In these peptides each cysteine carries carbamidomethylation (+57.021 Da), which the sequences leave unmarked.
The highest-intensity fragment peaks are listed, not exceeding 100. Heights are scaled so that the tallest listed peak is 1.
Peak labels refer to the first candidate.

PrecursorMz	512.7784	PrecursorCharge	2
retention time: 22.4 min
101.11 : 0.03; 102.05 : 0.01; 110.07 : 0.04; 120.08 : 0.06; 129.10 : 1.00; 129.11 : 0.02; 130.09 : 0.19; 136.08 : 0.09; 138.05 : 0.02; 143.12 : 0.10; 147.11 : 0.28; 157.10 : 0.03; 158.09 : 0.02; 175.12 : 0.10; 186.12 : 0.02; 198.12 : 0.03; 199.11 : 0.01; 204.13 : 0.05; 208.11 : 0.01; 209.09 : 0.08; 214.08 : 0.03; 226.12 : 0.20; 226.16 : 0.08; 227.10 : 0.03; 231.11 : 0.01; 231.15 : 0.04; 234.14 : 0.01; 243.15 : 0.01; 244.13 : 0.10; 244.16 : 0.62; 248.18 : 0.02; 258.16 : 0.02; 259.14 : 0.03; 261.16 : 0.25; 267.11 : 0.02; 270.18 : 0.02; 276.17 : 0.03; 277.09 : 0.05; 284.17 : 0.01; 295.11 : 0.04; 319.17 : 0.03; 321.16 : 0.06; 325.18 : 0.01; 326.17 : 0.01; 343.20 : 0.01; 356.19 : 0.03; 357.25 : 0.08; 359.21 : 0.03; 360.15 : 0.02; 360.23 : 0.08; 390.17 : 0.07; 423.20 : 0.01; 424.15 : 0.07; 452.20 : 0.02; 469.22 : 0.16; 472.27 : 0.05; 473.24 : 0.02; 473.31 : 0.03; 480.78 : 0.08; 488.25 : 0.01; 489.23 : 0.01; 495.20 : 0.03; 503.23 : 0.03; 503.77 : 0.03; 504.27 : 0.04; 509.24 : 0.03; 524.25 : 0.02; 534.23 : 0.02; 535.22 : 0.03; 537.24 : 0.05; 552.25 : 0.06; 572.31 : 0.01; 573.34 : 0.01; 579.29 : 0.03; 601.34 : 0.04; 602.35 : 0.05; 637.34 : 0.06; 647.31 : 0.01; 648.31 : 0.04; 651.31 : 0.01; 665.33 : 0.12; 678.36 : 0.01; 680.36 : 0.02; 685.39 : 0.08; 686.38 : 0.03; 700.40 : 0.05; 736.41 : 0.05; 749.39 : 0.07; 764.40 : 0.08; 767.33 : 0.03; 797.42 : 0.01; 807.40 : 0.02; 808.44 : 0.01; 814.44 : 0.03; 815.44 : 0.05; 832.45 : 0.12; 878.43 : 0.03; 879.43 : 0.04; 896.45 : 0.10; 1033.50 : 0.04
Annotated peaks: a1 (101.11) | imm. E (102.05) | imm. F (120.08) | y1-H2O (129.10) | y1-NH3 (130.09) | y1 (147.11) | y2-H2O (243.15) | y2-NH3 (244.13) | a2 (248.18) | b2-H2O (258.16) | b2-NH3 (259.14) | y2 (261.16) | b2 (276.17) | y3-NH3 (343.20) | b3-CH4SO (359.21) | y3 (360.23) | internal M(ox)EI (390.17) | b3 (423.20) | internal FM(ox)E (424.15) | y4 (473.31) | p-CH4SO²⁺ (480.78) | b4-CH4SO (488.25) | internal M(ox)EIV (489.23) | p-H2O²⁺ (503.77) | p-NH3²⁺ (504.27) | b4-H2O (534.23) | b4-NH3 (535.22) | internal FM(ox)EI (537.24) | b4 (552.25) | b5-CH4SO (601.34) | y5 (602.35) | a5 (637.34) | b5-H2O (647.31) | b5-NH3 (648.31) | b5 (665.33) | y6-CH4SO (685.39) | b6-CH4SO (700.40) | a6 (736.41) | y6 (749.39) | b6 (764.40) | y7-CH4SO (832.45) | b7 (878.43) | y7-NH3 (879.43) | y7 (896.45)
Hits:
1. KFM(ox)EIVNK [almost certain]
Chemical formula: C46H77N11O13S
Theoretical neutral mass: 1023.5423 Da
Precursor error: -0.1 ppm
Cleavages seen: 7 of 7
Source protein: Aminotransferase (CD630_36640, Q181R8)
Protein positions: 189-196
Protein's organism: Clostridioides difficile
Neutral mass: 1023.542 Da
Order taken from the database: none

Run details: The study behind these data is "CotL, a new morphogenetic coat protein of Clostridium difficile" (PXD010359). The sample was prepared from Clostridioides difficile 630. Experimental condition: strain: 630; material: spores; extract: total spore proteins, urea 8 M. The digest was prepared with trypsin. Fragment spectra were generated by HCD and measured on Q Exactive HF.